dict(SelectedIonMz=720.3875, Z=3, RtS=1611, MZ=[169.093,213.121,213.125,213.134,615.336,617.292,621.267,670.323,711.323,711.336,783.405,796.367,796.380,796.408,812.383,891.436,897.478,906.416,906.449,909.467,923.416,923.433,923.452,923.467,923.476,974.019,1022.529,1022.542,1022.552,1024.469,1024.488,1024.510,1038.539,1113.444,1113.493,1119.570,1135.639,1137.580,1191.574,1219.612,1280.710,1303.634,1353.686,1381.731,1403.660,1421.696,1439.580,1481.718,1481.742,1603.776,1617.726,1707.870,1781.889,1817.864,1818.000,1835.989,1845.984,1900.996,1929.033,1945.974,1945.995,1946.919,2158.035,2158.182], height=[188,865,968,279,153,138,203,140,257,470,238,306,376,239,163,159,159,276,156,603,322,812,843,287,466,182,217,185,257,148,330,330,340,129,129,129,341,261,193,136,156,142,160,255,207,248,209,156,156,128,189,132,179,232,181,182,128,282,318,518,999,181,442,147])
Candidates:
1) APAPASATEILLTPAREEQPP (90%)
PTMs: none; Formula: C95H155N25O32; Precursor error: +6.3 ppm; Bond coverage: 7 of 20; Taxon: Homo sapiens; Measured neutral mass: 2158.141 Da
Marked peaks: {"y2": 213.125, "b9": 796.380, "y8-NH3": 906.416, "b10": 909.467, "y8": 923.452, "b19++": 974.019, "b20++": 1022.542, "b11": 1022.552, "y9": 1024.510, "y10-H2O": 1119.570, "b12": 1135.639, "y10": 1137.580, "b19-H2O": 1929.033}

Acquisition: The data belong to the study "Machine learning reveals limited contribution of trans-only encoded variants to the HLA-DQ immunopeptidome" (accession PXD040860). The sample material stems from Homo sapiens. The workflow contained no protease digestion step. Tandem mass spectra were obtained on TripleTOF 5600.